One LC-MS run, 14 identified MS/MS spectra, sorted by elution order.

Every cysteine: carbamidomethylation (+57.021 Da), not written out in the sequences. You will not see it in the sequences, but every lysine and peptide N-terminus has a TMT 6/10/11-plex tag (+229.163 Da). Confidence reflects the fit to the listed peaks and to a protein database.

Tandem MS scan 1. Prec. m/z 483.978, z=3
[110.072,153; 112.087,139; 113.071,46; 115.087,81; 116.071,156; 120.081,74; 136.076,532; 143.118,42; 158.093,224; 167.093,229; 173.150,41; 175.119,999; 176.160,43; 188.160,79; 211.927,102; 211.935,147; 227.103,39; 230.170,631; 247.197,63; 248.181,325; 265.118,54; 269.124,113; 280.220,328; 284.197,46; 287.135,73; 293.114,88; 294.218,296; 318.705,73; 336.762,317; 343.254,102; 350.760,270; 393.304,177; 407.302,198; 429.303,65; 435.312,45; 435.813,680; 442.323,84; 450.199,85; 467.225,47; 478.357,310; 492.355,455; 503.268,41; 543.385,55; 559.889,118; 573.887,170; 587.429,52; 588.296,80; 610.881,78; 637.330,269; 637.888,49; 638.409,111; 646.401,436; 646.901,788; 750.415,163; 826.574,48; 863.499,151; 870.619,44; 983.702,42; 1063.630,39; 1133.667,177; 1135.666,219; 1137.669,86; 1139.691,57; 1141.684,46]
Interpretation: KLIGLYER
Confidence: 99%
Other contenders: nothing close
Chemical formula: C62[13C]8H118N14[15N]2O16
Calculated mass: 1448.9121 Da
Bonds covered: 7 of 7
Fragment ions: y(1) 175.119 | y(3) 467.225 | y(5) 637.330 | y(6) 750.415 | y(7) 863.499 | b(1) 587.429 | b(1)++ 294.218 | b(2)++ 350.760 | b(3)++ 407.302 | b(4) 870.619 | b(4)++ 435.813 | b(5) 983.702 | b(5)++ 492.355 | b(6)++ 573.887 | b(7)++ 638.409 | y(1)-NH3 158.093 | y(2)-NH3 287.135 | y(3)-NH3 450.199 | YE-CO internal 265.118 | LIG internal 284.197 | YE internal 293.114 | imm. R-NH3 112.087 | imm. Y 136.076 | tag ion 230.170

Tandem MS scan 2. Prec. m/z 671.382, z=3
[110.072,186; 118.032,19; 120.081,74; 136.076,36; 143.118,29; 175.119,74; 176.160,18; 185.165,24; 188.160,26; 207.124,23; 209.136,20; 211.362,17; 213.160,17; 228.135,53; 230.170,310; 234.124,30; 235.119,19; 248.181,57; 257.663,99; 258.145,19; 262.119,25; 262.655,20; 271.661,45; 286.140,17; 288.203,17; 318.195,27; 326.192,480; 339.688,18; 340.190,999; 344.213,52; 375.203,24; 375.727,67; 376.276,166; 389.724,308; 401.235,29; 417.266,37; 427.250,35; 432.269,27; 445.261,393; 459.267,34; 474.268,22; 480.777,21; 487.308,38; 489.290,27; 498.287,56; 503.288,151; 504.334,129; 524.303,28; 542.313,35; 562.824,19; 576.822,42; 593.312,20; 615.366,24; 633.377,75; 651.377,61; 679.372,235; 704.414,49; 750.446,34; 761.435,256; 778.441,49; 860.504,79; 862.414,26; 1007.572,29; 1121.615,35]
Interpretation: NTPHVINFVGAEQK
Confidence: 99%
Other contenders: nothing close
Chemical formula: C85[13C]8H148N22[15N]2O25
Calculated mass: 2011.1257 Da
Bonds covered: 13 of 13
Fragment ions: y(1) 376.276 | y(2) 504.334 | y(3) 633.377 | y(4) 704.414 | y(5) 761.435 | y(6) 860.504 | y(7) 1007.572 | y(8) 1121.615 | b(1) 344.213 | b(2) 445.261 | b(3) 542.313 | b(4) 679.372 | b(4)++ 340.190 | b(5) 778.441 | b(5)++ 389.724 | b(7)++ 503.288 | b(8)++ 576.822 | y(2)-NH3 487.308 | y(3)-H2O 615.366 | b(2)-H2O 427.250 | b(3)-H2O 524.303 | a(2) 417.266 | a(4) 651.377 | a(5) 750.446 | VI-CO internal 185.165 | PH-CO internal 207.124 | VI internal 213.160 | IN internal 228.135 | NF-CO internal 234.124 | PH internal 235.119 | NF internal 262.119 | INF internal 375.203 | VINF internal 474.268 | imm. H 110.072 | imm. F 120.081 | tag ion 230.170

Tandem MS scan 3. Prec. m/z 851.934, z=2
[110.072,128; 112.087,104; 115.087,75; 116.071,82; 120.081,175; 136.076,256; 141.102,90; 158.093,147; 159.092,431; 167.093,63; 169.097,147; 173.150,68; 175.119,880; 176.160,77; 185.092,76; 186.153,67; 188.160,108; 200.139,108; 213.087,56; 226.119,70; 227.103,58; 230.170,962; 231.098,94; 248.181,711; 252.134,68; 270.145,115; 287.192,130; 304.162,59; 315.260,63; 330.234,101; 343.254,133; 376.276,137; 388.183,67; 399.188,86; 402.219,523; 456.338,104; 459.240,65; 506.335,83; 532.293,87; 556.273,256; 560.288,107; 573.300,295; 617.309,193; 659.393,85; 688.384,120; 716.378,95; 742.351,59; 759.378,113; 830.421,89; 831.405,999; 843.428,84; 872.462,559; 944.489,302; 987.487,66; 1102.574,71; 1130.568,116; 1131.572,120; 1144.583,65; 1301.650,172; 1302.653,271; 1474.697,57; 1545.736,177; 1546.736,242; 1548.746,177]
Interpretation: GDGTGVDIWPATER
Confidence: 99%
Other contenders: nothing close
Chemical formula: C71[13C]4H116N19[15N]O25
Calculated mass: 1701.8525 Da
Bonds covered: 11 of 13
Source protein: Isocitrate dehydrogenase [NADP] (Synpcc7942_1719, Q31MH0)
Protein's organism: Synechococcus elongatus
Fragment ions: y(1) 175.119 | y(2) 304.162 | y(5) 573.300 | y(6) 759.378 | y(7) 872.462 | y(8) 987.487 | y(12) 1301.650 | b(1) 287.192 | b(2) 402.219 | b(3) 459.240 | b(4) 560.288 | b(5) 617.309 | b(6) 716.378 | b(7) 831.405 | b(8) 944.489 | b(9) 1130.568 | y(1)-NH3 158.093 | y(3)-NH3 388.183 | y(5)-NH3 556.273 | y(6)-NH3 742.351 | a(4) 532.293 | a(6) 688.384 | a(9) 1102.574 | parent-NH3++ 843.428 | PA-CO internal 141.102 | PA internal 169.097 | TE-H2O internal 213.087 | TE internal 231.098 | PAT-H2O internal 252.134 | PAT internal 270.145 | PATE internal 399.188 | imm. R-NH3 112.087 | imm. W 159.092 | tag ion 230.170 | b(9) M+1 1131.572 | y(12) M+1 1302.653

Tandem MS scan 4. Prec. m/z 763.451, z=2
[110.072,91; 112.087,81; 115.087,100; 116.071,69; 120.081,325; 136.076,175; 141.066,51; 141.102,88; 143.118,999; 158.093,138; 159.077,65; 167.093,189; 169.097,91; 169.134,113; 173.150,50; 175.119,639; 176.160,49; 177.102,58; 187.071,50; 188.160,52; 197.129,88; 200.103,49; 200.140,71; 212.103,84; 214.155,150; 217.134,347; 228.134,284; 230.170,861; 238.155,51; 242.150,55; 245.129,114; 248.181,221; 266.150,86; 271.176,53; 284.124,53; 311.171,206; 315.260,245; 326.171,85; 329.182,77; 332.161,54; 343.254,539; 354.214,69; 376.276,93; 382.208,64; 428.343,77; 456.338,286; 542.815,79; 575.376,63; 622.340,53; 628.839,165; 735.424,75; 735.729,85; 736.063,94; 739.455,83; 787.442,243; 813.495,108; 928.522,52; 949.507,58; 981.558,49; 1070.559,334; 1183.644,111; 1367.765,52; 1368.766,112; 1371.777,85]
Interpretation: LLPADQNLSGLR
Confidence: 90%
Other contenders: nothing close
Chemical formula: C64[13C]4H117N18[15N]O20
Calculated mass: 1524.8827 Da
Bonds covered: 5 of 11
Source protein: Extracellular solute-binding protein, family 3 (Synpcc7942_0076, Q31S61)
Protein's organism: Synechococcus elongatus
Fragment ions: y(1) 175.119 | y(7) 787.442 | y(10) 1070.559 | y(11) 1183.644 | b(1) 343.254 | b(2) 456.338 | b(5) 739.455 | b(7) 981.558 | y(1)-NH3 158.093 | y(2)-NH3 271.176 | a(1) 315.260 | a(2) 428.343 | PAD internal 284.124 | imm. R-NH3 112.087 | tag ion 230.170

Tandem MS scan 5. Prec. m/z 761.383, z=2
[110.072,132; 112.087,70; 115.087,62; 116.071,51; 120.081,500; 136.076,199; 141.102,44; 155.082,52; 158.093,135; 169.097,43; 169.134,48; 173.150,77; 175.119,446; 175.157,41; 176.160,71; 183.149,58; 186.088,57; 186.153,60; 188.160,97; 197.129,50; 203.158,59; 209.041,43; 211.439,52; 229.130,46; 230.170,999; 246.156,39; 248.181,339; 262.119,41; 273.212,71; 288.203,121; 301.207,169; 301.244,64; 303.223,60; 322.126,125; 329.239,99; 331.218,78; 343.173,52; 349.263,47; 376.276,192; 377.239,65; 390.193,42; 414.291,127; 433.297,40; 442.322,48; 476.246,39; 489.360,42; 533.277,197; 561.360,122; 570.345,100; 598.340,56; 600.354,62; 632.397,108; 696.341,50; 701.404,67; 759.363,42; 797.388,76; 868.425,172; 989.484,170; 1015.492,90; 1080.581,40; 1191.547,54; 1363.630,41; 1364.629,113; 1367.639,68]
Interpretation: TSDYTAFFNAR
Confidence: 99%
Other contenders: nothing close
Chemical formula: C66[13C]4H101N16[15N]O21
Calculated mass: 1520.7462 Da
Bonds covered: 8 of 10
Fragment ions: y(1) 175.119 | y(2) 246.156 | y(8) 989.484 | y(10) 1191.547 | b(1) 331.218 | b(3) 533.277 | b(4) 696.341 | b(5) 797.388 | b(6) 868.425 | b(7) 1015.492 | y(1)-NH3 158.093 | y(2)-NH3 229.130 | y(3)-NH3 343.173 | a(1) 303.223 | imm. R-NH3 112.087 | imm. F 120.081 | imm. Y 136.076 | tag ion 230.170

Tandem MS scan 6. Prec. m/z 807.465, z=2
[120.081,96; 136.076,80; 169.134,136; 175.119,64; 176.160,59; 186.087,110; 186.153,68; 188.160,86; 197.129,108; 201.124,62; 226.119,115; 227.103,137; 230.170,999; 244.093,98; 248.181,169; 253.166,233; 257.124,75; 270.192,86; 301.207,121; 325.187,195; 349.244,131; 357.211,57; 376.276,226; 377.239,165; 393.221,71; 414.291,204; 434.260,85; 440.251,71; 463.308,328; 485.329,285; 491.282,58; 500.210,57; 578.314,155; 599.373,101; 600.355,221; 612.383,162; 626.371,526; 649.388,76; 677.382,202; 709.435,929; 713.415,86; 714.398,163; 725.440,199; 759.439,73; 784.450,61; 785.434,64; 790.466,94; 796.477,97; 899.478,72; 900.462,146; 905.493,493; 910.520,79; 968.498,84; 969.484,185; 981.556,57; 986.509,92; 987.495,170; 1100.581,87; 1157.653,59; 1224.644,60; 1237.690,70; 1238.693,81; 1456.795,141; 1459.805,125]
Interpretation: FGGSVIDIRPVQP
Confidence: 99%
Other contenders: nothing close
Chemical formula: C71[13C]4H121N18[15N]O20
Calculated mass: 1612.9140 Da
Bonds covered: 8 of 12
Source protein: DUF4330 domain-containing protein (Synpcc7942_1932, Q31LV7)
Protein's organism: Synechococcus elongatus
Fragment ions: y(4) 440.251 | y(6) 709.435 | y(12) 1237.690 | b(1) 377.239 | b(2) 434.260 | b(3) 491.282 | b(4) 578.314 | b(5) 677.382 | b(6) 790.466 | b(7) 905.493 | y(2)-H2O 226.119 | y(2)-NH3 227.103 | y(3)-H2O 325.187 | b(9)-NH3 1157.653 | a(1) 349.244 | a(5) 649.388 | GSVI internal 357.211 | imm. F 120.081 | tag ion 230.170 | y(12) M+1 1238.693

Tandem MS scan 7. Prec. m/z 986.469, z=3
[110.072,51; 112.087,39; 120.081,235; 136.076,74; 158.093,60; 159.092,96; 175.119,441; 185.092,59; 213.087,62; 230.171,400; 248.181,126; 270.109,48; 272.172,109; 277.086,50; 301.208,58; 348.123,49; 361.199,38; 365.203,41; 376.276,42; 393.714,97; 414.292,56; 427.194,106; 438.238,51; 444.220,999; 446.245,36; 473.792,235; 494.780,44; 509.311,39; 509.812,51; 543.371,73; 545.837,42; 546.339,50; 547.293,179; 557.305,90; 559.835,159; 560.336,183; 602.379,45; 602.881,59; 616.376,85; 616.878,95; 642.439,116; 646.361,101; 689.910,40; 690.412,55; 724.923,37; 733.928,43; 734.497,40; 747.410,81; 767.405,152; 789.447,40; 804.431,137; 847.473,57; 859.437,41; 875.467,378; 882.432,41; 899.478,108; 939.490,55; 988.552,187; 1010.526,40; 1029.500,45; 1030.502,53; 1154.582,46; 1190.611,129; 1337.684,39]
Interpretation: TTDVTGAISDFTADDGSAAEM(+15.99)VIPGDR
Confidence: 90%
Other contenders: nothing close
Chemical formula: C120[13C]4H198N31[15N]O49S
Calculated mass: 2956.3811 Da
Bonds covered: 11 of 26
Source protein: Elongation factor Tu (tuf, P33171)
Protein's organism: Synechococcus elongatus
Fragment ions: y(1) 175.119 | y(4) 444.220 | y(5) 557.305 | b(3) 547.293 | b(4) 646.361 | b(5) 747.410 | b(6) 804.431 | b(7) 875.467 | b(8) 988.552 | b(10) 1190.611 | b(11) 1337.684 | y(1)-NH3 158.093 | y(4)-NH3 427.194 | y(9)-CH4SO 939.490 | y(10)-CH4SO 1010.526 | y(12)-CH4SO 1154.582 | a(7) 847.473 | PGD internal 270.109 | EM(+15.99) internal 277.086 | AEM(+15.99) internal 348.123 | imm. R-NH3 112.087 | imm. F 120.081 | tag ion 230.171

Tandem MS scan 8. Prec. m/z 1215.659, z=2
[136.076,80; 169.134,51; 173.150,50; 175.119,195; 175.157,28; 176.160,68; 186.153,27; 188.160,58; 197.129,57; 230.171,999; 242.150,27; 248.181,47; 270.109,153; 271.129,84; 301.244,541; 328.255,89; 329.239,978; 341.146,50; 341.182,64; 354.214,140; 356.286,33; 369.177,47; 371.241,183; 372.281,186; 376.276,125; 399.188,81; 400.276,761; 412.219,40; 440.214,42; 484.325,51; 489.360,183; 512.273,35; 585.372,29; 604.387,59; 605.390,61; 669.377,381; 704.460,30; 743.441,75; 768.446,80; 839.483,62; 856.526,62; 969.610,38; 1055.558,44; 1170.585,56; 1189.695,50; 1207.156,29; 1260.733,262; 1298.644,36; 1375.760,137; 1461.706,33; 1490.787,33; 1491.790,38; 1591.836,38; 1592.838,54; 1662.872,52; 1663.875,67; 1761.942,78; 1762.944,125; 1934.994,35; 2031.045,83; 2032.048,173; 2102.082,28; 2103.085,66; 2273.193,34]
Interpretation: VAPGDVATDDAGYILGTTIPVR
Confidence: 99%
Other contenders: nothing close
Chemical formula: C105[13C]4H177N26[15N]O35
Calculated mass: 2429.3005 Da
Bonds covered: 17 of 21
Fragment ions: y(1) 175.119 | y(3) 371.241 | y(4) 484.325 | y(5) 585.372 | y(7) 743.441 | y(8) 856.526 | y(9) 969.610 | y(11) 1189.695 | y(12) 1260.733 | y(13) 1375.760 | y(14) 1490.787 | y(15) 1591.836 | y(16) 1662.872 | y(17) 1761.942 | y(20) 2031.045 | y(21) 2102.082 | b(1) 329.239 | b(2) 400.276 | b(5) 669.377 | b(6) 768.446 | b(7) 839.483 | b(9) 1055.558 | b(10) 1170.585 | b(12) 1298.644 | b(13) 1461.706 | y(3)-NH3 354.214 | a(1) 301.244 | a(2) 372.281 | parent-NH3++ 1207.156 | PV-CO internal 169.134 | PV internal 197.129 | PGD internal 270.109 | APGD internal 341.146 | PGDV internal 369.177 | PGDVA internal 440.214 | imm. Y 136.076 | tag ion 230.171 | y(14) M+1 1491.790 | y(15) M+1 1592.838 | y(16) M+1 1663.875 | y(17) M+1 1762.944 | y(20) M+1 2032.048 | y(21) M+1 2103.085

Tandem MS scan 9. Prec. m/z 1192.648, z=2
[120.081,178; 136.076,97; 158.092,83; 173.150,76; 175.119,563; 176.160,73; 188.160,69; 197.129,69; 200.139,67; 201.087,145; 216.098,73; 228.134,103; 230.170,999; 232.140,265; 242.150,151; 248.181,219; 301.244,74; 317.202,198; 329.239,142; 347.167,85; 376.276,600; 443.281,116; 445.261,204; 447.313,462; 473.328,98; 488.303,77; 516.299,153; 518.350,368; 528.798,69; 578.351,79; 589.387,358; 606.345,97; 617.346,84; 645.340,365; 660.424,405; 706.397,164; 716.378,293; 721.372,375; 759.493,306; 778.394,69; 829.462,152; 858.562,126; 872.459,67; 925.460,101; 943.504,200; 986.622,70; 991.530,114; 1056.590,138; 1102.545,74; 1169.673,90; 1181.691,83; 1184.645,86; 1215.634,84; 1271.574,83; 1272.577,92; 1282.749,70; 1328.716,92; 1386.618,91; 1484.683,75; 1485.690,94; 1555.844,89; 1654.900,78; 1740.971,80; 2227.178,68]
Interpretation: SQAEALNLLLTEINQQVDR
Confidence: 95%
Other contenders: nothing close
Chemical formula: C99[13C]4H175N28[15N]O35
Calculated mass: 2383.2910 Da
Bonds covered: 12 of 18
Source protein: Adenylate kinase (adk, Q31L26)
Protein's organism: Synechococcus elongatus
Fragment ions: y(1) 175.119 | y(7) 872.459 | y(9) 1102.545 | y(10) 1215.634 | y(11) 1328.716 | y(13) 1555.844 | b(1) 317.202 | b(2) 445.261 | b(3) 516.299 | b(4) 645.340 | b(5) 716.378 | b(6) 829.462 | b(7) 943.504 | b(8) 1056.590 | b(9) 1169.673 | b(10) 1282.749 | y(1)-NH3 158.092 | a(3) 488.303 | a(4) 617.346 | tag ion 230.170

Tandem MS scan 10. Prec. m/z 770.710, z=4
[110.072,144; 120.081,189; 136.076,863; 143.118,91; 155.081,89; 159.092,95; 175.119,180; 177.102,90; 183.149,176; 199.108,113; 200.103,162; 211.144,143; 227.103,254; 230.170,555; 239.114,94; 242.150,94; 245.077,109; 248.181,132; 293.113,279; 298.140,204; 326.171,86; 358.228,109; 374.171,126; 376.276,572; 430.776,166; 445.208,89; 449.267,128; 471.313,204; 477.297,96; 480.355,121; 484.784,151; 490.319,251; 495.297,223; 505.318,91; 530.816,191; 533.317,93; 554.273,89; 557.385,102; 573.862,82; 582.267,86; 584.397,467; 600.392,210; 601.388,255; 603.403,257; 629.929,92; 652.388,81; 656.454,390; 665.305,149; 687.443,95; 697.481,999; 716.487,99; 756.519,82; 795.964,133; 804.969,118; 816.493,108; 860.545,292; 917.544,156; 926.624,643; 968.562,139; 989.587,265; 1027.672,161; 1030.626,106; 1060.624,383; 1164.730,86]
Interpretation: QILLYEALGAAVPEFAHTPLILNK
Confidence: 90%
Other contenders: nothing close
Chemical formula: C140[13C]8H237N31[15N]2O37
Calculated mass: 3078.7887 Da
Bonds covered: 15 of 23
Source protein: Glutamate--tRNA ligase (gltX, Q8L1E5)
Protein's organism: Synechococcus elongatus
Fragment ions: y(1) 376.276 | y(2) 490.319 | y(3) 603.403 | y(4) 716.487 | y(6) 926.624 | y(7) 1027.672 | y(8) 1164.730 | y(12)++ 804.969 | b(1) 358.228 | b(2) 471.313 | b(3) 584.397 | b(4) 697.481 | b(5) 860.545 | b(6) 989.587 | b(7) 1060.624 | y(8)-H2O++ 573.862 | y(12)-H2O++ 795.964 | PL-CO internal 183.149 | TP internal 199.108 | GAA internal 200.103 | PL internal 211.144 | PE internal 227.103 | HT internal 239.114 | ALG internal 242.150 | YE internal 293.113 | VPE internal 326.171 | PEF internal 374.171 | PEFA internal 445.208 | PEFAH internal 582.267 | imm. H 110.072 | imm. F 120.081 | imm. Y 136.076 | tag ion 230.170

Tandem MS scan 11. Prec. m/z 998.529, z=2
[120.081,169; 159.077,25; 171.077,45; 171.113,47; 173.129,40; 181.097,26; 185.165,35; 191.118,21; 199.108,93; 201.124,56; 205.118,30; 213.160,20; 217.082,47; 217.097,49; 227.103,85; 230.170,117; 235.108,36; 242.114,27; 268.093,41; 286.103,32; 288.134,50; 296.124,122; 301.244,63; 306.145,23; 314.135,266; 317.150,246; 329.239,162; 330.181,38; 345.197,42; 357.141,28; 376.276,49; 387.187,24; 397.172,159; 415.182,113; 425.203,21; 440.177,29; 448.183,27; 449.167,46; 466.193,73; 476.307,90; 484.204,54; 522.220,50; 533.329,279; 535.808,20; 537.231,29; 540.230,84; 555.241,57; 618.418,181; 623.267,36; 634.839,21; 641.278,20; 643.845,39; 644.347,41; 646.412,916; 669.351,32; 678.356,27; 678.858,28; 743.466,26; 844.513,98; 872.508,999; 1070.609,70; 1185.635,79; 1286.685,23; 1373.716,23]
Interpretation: VFGLPEPTDTSAFSLVS
Confidence: 99%
Other contenders: nothing close
Chemical formula: C89[13C]4H143N18[15N]O29
Calculated mass: 1995.0404 Da
Bonds covered: 11 of 16
Source protein: Mg-protoporphyrin IX chelatase (Synpcc7942_0583, Q31QQ4)
Protein's organism: Synechococcus elongatus
Fragment ions: y(2) 205.118 | b(1) 329.239 | b(2) 476.307 | b(3) 533.329 | b(4) 646.412 | b(5) 743.466 | b(6) 872.508 | b(8) 1070.609 | b(9) 1185.635 | b(10) 1286.685 | b(11) 1373.716 | a(1) 301.244 | a(4) 618.418 | a(6) 844.513 | SA internal 159.077 | GL internal 171.113 | SL-CO internal 173.129 | PT-H2O internal 181.097 | LV-CO internal 185.165 | PT internal 199.108 | SL internal 201.124 | LV internal 213.160 | TD internal 217.082 | FS-H2O internal 217.097 | PE internal 227.103 | FS internal 235.108 | SAF-H2O internal 288.134 | PTD-H2O internal 296.124 | SAF internal 306.145 | PTD internal 314.135 | PTDT internal 415.182 | PEPT internal 425.203 | PEPTD internal 540.230 | PEPTDT internal 641.278 | imm. F 120.081 | tag ion 230.170

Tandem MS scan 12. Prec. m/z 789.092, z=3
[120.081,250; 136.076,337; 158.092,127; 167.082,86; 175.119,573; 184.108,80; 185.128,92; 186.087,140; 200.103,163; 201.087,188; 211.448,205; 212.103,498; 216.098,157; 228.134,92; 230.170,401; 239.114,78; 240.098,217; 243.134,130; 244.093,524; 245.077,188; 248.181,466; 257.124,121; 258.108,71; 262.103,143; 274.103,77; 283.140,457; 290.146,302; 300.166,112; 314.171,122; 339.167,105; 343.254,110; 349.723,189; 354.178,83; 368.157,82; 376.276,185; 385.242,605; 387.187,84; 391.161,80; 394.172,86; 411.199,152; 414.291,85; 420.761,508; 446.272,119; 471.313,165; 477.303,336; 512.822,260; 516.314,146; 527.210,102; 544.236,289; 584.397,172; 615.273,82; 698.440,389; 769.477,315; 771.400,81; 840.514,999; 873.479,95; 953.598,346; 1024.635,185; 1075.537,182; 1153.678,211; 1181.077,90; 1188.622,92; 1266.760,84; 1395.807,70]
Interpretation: LAGINAAIAELEQQVAPNAQD
Confidence: 99%
Other contenders: nothing close
Chemical formula: C99[13C]4H170N27[15N]O35
Calculated mass: 2364.2488 Da
Bonds covered: 15 of 20
Fragment ions: y(2) 262.103 | y(5) 544.236 | y(6) 615.273 | b(1) 343.254 | b(2) 414.291 | b(3) 471.313 | b(4) 584.397 | b(5) 698.440 | b(6) 769.477 | b(7) 840.514 | b(8) 953.598 | b(9) 1024.635 | b(10) 1153.678 | b(11) 1266.760 | b(12) 1395.807 | y(2)-H2O 244.093 | y(2)-NH3 245.077 | y(5)-NH3 527.210 | NAA internal 257.124 | APN internal 283.140 | IAE internal 314.171 | APNA internal 354.178 | PNAQ internal 411.199 | tag ion 230.170

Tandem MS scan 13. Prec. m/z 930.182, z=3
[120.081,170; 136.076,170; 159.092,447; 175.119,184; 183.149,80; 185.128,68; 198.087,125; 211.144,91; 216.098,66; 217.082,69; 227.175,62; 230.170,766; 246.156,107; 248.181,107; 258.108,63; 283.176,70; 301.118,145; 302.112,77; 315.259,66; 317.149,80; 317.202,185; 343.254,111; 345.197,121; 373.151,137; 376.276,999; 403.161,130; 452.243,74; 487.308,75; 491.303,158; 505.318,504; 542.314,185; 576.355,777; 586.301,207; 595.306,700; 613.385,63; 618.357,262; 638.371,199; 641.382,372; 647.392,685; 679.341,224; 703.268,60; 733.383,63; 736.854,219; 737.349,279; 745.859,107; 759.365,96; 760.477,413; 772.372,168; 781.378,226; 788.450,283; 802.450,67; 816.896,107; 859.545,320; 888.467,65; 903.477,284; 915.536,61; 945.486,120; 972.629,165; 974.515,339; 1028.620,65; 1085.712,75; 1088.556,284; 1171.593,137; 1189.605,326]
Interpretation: SPQVFDANTWDAAALLVLAAEK
Confidence: 99%
Other contenders: nothing close
Chemical formula: C122[13C]8H204N28[15N]2O37
Calculated mass: 2787.5213 Da
Bonds covered: 16 of 21
Source protein: Periplasmic binding protein of ABC transporter for natural amino acids (Synpcc7942_1861, Q31M28)
Protein's organism: Synechococcus elongatus
Fragment ions: y(1) 376.276 | y(2) 505.318 | y(3) 576.355 | y(4) 647.392 | y(5) 760.477 | y(6) 859.545 | y(7) 972.629 | y(8) 1085.712 | b(1) 317.202 | b(3) 542.314 | b(4) 641.382 | b(5) 788.450 | b(6) 903.477 | b(7) 974.515 | b(8) 1088.556 | b(9) 1189.605 | y(2)-H2O 487.308 | b(9)-H2O 1171.593 | a(4) 613.385 | AL internal 185.128 | NT-H2O internal 198.087 | NT internal 216.098 | LL internal 227.175 | DAA internal 258.108 | WD internal 302.112 | WDA internal 373.151 | TWD internal 403.161 | imm. F 120.081 | imm. W 159.092 | tag ion 230.170

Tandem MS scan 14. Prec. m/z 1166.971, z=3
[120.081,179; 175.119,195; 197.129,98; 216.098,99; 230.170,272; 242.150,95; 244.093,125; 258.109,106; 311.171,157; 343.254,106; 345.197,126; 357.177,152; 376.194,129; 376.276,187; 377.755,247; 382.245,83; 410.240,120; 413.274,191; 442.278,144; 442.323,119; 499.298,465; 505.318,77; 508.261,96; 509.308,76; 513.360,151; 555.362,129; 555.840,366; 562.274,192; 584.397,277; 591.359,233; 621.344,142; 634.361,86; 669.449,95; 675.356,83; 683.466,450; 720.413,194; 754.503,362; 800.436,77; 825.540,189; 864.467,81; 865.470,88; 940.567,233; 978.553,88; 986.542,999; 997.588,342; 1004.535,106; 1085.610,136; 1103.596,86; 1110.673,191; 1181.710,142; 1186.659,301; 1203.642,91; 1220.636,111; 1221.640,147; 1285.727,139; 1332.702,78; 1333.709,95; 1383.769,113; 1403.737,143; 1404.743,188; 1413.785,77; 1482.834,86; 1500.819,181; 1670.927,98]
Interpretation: IVAAVAADGLASDVFGAAGLSQVTVPTLIWGGSR
Confidence: 90%
Other contenders: nothing close
Chemical formula: C155[13C]4H257N40[15N]O47
Calculated mass: 3497.9085 Da
Bonds covered: 24 of 33
Source protein: DUF1400 domain-containing protein (Synpcc7942_0391, Q31R96)
Protein's organism: Synechococcus elongatus
Fragment ions: y(1) 175.119 | y(4) 376.194 | y(5) 562.274 | y(6) 675.356 | y(9) 986.542 | y(10) 1085.610 | y(11) 1186.659 | y(12) 1285.727 | y(13) 1413.785 | y(14) 1500.819 | y(16) 1670.927 | b(1) 343.254 | b(2) 442.323 | b(3) 513.360 | b(4) 584.397 | b(5) 683.466 | b(6) 754.503 | b(7) 825.540 | b(8) 940.567 | b(9) 997.588 | b(10) 1110.673 | b(11) 1181.710 | b(13) 1383.769 | b(14) 1482.834 | y(12)-H2O++ 634.361 | VP internal 197.129 | SQ internal 216.098 | VAA internal 242.150 | ADG internal 244.093 | AAD internal 258.109 | VAAD internal 357.177 | imm. F 120.081 | tag ion 230.170

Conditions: Organism(s): Synechococcus elongatus PCC 7942 = FACHB-805. Sample conditions: strain: PCC 7942. Proteolysis: trypsin. Tandem mass spectra were obtained on Q Exactive HF.